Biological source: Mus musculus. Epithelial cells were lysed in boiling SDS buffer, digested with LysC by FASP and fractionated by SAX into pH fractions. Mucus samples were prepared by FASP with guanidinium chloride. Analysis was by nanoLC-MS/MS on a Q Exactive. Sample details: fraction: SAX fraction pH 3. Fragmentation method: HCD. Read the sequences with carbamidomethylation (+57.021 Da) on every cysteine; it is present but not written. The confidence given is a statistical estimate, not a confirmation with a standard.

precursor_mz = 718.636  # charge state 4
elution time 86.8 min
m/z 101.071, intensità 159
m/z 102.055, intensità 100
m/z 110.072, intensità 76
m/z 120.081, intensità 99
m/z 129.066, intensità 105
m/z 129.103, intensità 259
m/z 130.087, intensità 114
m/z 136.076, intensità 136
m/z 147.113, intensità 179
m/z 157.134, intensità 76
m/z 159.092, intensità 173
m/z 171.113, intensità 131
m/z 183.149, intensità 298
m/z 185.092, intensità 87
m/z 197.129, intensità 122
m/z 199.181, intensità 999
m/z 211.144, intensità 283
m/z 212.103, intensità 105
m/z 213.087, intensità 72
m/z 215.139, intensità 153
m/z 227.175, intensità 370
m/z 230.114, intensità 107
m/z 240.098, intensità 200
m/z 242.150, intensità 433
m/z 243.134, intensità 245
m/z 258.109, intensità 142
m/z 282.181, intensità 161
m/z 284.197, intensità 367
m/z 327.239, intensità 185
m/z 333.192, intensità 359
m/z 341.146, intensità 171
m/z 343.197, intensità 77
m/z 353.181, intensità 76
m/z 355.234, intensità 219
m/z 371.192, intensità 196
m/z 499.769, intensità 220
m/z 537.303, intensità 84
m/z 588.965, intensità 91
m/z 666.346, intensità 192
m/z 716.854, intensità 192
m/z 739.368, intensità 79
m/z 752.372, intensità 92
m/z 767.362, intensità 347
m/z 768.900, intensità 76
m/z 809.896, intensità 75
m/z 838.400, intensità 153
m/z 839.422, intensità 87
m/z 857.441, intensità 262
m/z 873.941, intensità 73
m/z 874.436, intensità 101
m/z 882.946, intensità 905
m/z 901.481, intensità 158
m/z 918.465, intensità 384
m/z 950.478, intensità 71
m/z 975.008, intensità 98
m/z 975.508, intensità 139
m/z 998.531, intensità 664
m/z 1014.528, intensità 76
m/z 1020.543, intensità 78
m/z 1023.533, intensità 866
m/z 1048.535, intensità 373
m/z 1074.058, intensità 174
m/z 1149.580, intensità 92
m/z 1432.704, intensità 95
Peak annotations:
101.07: Imm-Q
102.06: Imm-E
110.07: Imm-H
129.07: internal GA
129.10: y1-H2O
130.09: y1-NH3
147.11: y1
159.09: Imm-W
171.11: internal LG
183.15: internal PL-CO
199.18: a2
211.14: internal PL
212.10: internal QT-H2O
215.14: internal LE-CO
227.18: b2
230.11: internal QT
240.10: internal EQ-H2O
242.15: internal QL
243.13: internal LE
258.11: internal EQ
282.18: internal PLA
284.20: b3
327.24: a4
333.19: y2
343.20: internal TQL
353.18: internal LEQ-H2O
355.23: b4
371.19: internal LEQ
499.77: y8^2
537.30: internal PPTQL
588.97: y15^3
666.35: internal PPTQLE
768.90: y13^2
873.94: y15-H2O^2
874.44: y15-NH3^2
882.95: y15^2
901.48: y7
918.47: y16^2
975.01: y17^2
975.51: y17^2 13C
998.53: y8
1014.53: y18-H2O^2
1023.53: y18^2
1074.06: y19^2
Putative peptide: LLGALEQTPLAPMASRSHPPTQLEWK (99%)
Mods: none; Elemental formula: C129H207N35O37S; Theoretical neutral mass: 2870.5113 Da; Intensity explained: 79%; Backbone bonds with an ion: 13 of 25; Source protein: Myosin XVB (Myo15b, I7HPW8); Location: 1615-1640; Organism: Mus musculus; Neutral mass: 2870.515 Da; Order not shown by the fragments: L5-Q7, P12-M13, A14-H18, P20-E24